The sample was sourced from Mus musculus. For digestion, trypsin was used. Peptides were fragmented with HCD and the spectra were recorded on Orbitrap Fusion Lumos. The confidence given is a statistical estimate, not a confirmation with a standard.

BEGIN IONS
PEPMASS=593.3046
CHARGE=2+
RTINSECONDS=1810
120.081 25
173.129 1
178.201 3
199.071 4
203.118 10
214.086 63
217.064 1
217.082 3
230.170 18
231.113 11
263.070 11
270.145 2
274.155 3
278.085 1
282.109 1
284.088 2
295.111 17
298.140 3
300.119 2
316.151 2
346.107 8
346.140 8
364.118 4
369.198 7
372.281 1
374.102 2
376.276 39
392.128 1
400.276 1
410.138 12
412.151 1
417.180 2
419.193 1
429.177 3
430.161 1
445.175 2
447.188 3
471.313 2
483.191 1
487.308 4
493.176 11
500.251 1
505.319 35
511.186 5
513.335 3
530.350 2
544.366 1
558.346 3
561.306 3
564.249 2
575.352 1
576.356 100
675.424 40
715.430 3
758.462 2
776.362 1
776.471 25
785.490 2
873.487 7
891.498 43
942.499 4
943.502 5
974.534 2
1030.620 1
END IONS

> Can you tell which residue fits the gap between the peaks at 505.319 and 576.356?
Spacing 71.037 -> alanine (A), residue mass 71.037.

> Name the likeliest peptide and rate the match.
FM[Oxidation]DTVAEK[TMT6plex] (confident, 99%)

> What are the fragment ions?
{"F immonium": 120.081, "int DT-H2O": 199.071, "int DT": 217.082, "tag ion": 230.170, "b2-CH4SO": 231.113, "int M[Oxidation]D": 263.070, "b2": 295.111, "int DTV-H2O": 298.140, "int DTV": 316.151, "int M[Oxidation]DT-H2O": 346.107, "b3-CH4SO": 346.140, "int M[Oxidation]DT": 364.118, "y1": 376.276, "b3-H2O": 392.128, "b3": 410.138, "b4-CH4SO": 447.188, "a4": 483.191, "y2-H2O": 487.308, "b4-H2O": 493.176, "y2": 505.319, "b4": 511.186, "y3-H2O": 558.346, "precursor-CH4SO 2+": 561.306, "y3": 576.356, "y4": 675.424, "y5-H2O": 758.462, "y5": 776.471, "y6-H2O": 873.487, "y6": 891.498, "y7-CH4SO": 974.534}

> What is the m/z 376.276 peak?
m/z 376.276 is y1: the last residue (K), charge 1+.

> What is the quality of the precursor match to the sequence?
A theoretical m/z of 593.3048 puts the error at -0.3 ppm.